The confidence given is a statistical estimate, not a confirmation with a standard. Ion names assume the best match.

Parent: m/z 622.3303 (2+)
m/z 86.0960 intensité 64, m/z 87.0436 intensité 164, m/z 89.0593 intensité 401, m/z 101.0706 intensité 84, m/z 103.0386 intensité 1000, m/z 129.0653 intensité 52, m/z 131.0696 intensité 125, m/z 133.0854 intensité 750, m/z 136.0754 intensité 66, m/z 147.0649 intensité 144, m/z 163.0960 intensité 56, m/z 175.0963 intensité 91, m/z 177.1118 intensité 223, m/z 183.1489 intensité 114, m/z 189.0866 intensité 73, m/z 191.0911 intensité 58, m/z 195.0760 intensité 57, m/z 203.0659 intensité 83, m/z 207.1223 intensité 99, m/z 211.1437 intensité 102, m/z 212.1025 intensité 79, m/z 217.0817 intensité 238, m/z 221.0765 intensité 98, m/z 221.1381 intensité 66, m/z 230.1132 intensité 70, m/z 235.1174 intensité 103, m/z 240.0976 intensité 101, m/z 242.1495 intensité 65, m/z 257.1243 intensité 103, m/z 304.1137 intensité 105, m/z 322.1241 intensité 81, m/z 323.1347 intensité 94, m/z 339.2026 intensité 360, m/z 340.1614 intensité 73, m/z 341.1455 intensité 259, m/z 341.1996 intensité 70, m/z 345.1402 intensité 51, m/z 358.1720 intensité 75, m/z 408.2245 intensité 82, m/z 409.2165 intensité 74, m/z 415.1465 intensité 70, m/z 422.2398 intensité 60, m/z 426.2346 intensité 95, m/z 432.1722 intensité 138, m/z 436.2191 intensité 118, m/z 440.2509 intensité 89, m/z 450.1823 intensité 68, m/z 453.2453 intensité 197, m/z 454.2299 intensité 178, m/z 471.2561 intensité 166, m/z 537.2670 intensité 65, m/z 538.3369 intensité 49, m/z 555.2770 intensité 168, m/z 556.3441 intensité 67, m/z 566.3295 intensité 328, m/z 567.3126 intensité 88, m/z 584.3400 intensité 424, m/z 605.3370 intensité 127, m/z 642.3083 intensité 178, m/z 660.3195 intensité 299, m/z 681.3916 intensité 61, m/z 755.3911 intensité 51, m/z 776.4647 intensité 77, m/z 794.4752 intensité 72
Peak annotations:
221.0765 y(2) +DS
322.1241 y(3) +T
450.1823 y(4) +Q
660.3195 y(6) +PL
257.1243 b(2) +QQ
358.1720 b(3) +T
471.2561 b(4) +L
584.3400 b(5) +L
681.3916 b(6) +P
794.4752 b(7) +L
203.0659 y(2)-H2O
304.1137 y(3)-H2O
432.1722 y(4)-H2O
642.3083 y(6)-H2O
755.3911 y(7)-H2O
240.0976 b(2)-NH3
340.1614 b(3)-H2O
341.1455 b(3)-NH3
453.2453 b(4)-H2O
454.2299 b(4)-NH3
566.3295 b(5)-H2O
567.3126 b(5)-NH3
776.4647 b(7)-H2O
101.0706 a(1)
556.3441 a(5)
339.2026 int. PLQ
345.1402 int. QTD
440.2509 int. PLQT
555.2770 int. PLQTD
86.0960 imm L/I
Ranking:
  QQTLLPLQTDS - 0.99
Mods: none
Formula: C53H90N14O20
Calculated monoisotopic mass: 1242.6456 Da
Explained intensity: 45%
Bond coverage: 8 of 10
Source protein: ATP-dependent zinc metalloprotease FTSH 7 (KIW84_011674, A0A9D5BFK3)
Location: 791-801
Protein's organism: Pisum sativum

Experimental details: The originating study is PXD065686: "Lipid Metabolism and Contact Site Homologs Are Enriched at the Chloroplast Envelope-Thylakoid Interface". Origin (species): Lathyrus oleraceus. Digestion was done with trypsin. The instrument was Orbitrap Eclipse.